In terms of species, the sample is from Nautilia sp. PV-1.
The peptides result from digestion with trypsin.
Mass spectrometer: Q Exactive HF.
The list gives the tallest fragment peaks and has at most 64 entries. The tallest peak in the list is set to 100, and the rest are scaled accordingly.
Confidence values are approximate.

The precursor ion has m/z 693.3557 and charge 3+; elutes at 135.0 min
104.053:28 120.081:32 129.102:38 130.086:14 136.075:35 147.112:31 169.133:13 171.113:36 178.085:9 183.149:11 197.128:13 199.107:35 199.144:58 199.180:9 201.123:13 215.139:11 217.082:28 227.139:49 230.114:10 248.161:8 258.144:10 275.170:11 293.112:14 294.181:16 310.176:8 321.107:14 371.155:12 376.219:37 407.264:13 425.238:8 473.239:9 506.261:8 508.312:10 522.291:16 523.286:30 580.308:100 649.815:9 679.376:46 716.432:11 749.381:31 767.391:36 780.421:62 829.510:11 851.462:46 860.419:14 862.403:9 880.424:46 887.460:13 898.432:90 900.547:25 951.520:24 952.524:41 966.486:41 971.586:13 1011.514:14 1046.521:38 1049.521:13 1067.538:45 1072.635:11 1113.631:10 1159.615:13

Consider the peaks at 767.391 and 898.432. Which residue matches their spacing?
The match is methionine (M): gap 131.041, residue mass 131.040.

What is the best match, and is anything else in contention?
TPPVLDGSMITDATVGFTQK
Probability: 99%

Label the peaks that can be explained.
immonium M = 104.053; immonium F = 120.081; y1-H2O = 129.102; y1-NH3 = 130.086; y1 = 147.112; int(PV-CO) = 169.133; a2 = 171.113; int(PV) = 197.128; b2 = 199.107; int(TV) = 201.123; int(IT) = 215.139; int(TD) = 217.082; int(TQ) = 230.114; y2-NH3 = 258.144; y2 = 275.170; int(PPV) = 294.181; y3 = 376.219; int(PPVL) = 407.264; int(PVLD) = 425.238; y4-NH3 = 506.261; b5 = 508.312; int(PPVLD) = 522.291; y4 = 523.286; y5 = 580.308; y6 = 679.376; b8-H2O = 749.381; b8 = 767.391; y7 = 780.421; y8 = 851.462; b9-H2O = 880.424; b9 = 898.432; y9 = 966.486; b10 = 1011.514; y10-H2O = 1049.521; y10 = 1067.538

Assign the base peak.
m/z 580.308 represents y5, namely the last 5 residues (GFTQK), charge 1+.

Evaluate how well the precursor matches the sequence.
Since the calculated m/z is 693.3540, the error works out to +2.5 ppm.